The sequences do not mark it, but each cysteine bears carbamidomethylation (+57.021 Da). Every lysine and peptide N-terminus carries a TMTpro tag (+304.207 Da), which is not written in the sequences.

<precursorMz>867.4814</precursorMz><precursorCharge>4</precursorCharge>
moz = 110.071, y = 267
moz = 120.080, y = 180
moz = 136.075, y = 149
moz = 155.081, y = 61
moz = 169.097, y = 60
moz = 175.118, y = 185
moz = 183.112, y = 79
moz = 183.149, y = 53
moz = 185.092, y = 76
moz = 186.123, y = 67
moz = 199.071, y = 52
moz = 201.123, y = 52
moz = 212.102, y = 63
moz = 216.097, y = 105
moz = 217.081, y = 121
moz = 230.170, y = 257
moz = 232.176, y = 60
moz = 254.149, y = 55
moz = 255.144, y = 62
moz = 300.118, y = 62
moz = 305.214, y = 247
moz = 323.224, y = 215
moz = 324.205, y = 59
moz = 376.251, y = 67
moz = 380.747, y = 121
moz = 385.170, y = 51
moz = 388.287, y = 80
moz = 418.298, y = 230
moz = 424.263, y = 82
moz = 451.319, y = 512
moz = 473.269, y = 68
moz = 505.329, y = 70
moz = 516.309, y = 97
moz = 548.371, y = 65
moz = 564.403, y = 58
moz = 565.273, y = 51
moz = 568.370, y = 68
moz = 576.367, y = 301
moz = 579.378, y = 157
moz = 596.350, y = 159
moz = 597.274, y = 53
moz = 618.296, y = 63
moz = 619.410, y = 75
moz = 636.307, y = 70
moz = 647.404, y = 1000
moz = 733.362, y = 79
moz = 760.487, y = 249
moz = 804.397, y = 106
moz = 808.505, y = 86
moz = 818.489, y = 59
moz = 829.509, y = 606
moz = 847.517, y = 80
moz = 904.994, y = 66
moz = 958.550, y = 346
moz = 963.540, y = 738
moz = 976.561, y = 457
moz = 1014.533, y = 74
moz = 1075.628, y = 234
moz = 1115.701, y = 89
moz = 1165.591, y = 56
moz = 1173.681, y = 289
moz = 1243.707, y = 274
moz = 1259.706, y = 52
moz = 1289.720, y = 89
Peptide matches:
1) LSAAISEVVSQTPAPSTHAAAPLPGTEQK, 90%
Molecular formula: C140[13C]14H254N36[15N]4O49
Cleavages seen: 13 of 28
Source protein: Calpastatin (Cast, P51125)
Protein's organism: Mus musculus
Precursor neutral mass: 3465.896 Da
Peak assignments:
ion	m/z
y(1)+ +K	451.319
y(2)+ +Q	579.378
y(6)+	963.540
y(8)+ +PL	1173.681
y(15)++	904.994
b(1)+ +L	418.298
b(2)+ +S	505.329
b(3)+ +A	576.367
b(4)+ +A	647.404
b(5)+ +I	760.487
b(6)+ +S	847.517
b(7)+ +E	976.561
b(8)+ +V	1075.628
y(6)-H2O++	473.269
b(6)-H2O+	829.509
b(7)-H2O+	958.550
a(3)+	548.371
a(4)+	619.410
internal PG	155.081
internal PA	169.097
internal IS-H2O	183.112
internal PS	185.092
internal SE-H2O	199.071
internal IS	201.123
internal SQ	216.097
internal SE	217.081
internal PGTE	385.170
internal PSTHAA	565.273
immonium H	110.071
cleaved tag	305.214

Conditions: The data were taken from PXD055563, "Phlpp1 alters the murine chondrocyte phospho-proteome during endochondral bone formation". Species sampled: Mus musculus. The sample: material: chondrocytes; extract: total protein (unenriched); fraction: 10. Protease for the digest: trypsin. Instrument | Orbitrap Fusion Lumos.